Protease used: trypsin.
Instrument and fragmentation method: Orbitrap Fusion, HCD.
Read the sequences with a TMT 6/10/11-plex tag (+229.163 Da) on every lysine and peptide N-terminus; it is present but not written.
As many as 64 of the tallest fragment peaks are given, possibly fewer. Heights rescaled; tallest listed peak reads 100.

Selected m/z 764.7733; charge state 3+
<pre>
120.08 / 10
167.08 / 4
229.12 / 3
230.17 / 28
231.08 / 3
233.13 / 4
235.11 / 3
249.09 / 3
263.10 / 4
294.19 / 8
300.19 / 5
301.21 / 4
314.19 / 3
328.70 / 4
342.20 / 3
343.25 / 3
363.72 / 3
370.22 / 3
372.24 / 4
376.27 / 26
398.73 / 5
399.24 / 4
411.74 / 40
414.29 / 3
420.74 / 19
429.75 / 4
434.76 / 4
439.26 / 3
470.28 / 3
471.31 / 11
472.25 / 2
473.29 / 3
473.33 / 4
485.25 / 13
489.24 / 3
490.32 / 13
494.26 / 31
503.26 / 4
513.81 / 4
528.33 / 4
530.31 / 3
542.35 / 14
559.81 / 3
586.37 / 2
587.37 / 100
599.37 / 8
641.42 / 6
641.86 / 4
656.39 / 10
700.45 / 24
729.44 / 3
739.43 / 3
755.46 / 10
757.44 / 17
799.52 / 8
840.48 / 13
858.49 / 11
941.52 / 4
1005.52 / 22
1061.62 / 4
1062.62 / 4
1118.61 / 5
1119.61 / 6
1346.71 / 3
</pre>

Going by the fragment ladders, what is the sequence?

The precursor appears at m/z 764.7733 with charge 3+; its neutral mass is 2291.298 Da.

y ladder, starting at 19.018 for water plus a proton, read from the C-terminus:
y1 376.27: +357.25 = K(+229.16)
y2 490.32: +114.05 = N
y3 587.37: +97.05 = P
y4 700.45: +113.08 = L/I
y5 799.52: +99.07 = V
y7 1061.62: +262.10 = tentatively D + F, or M + M, order unknown
Delta (MH+ - last y): 1230.69 = a gap that this step does not resolve

b series (read from the N-terminus; start 1.007, a proton):
b1 301.21: +300.20 = A with the terminal +229.16
b2 372.24: +71.03 = A
b3 471.31: +99.07 = V
b4 542.35: +71.04 = A
b5 599.37: +57.02 = G
b6 656.39: +57.02 = G
b7 757.44: +101.05 = T
b8 858.49: +101.05 = T
b9 1005.52: +147.03 = M(+15.99)
b10 1118.61: +113.09 = L/I
b12 1346.71: +228.10 = tentatively D + L/I, or E + V, or M + P, or N + N, order unknown

From b 1118.61, y 1061.62 and the neutral mass: 113.08 = L/I
From b 1346.71, y 1061.62 and the neutral mass: 115.02 = D
From b 1346.71, y 799.52 and the neutral mass: 147.08 = F

AAVAGGTTM(ox)IIDFVLPNK matches; calculated mass 2291.296 Da. The steps do not tell L from I, so the letters chosen there are not shown by the ladders.

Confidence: 0.99
Ion assignments:
376.27  y1
490.32  y2
587.37  y3
294.19  y3^2
700.45  y4
799.52  y5
1061.62  y7
301.21  b1
372.24  b2
471.31  b3
542.35  b4
599.37  b5
656.39  b6
757.44  b7
858.49  b8
1005.52  b9
1118.61  b10
1346.71  b12
473.29  y2-17
739.43  b7-18
840.48  b8-18
941.52  b9-64
729.44  a7
229.12  internal ID
231.08  internal TM(ox)-18
235.11  internal DF-28
249.09  internal TM(ox)
263.10  internal DF
342.20  internal IID
489.24  internal M(ox)IID
120.08  immonium F
230.17  tag ion
1062.62  y7 iso1
1119.61  b10 iso1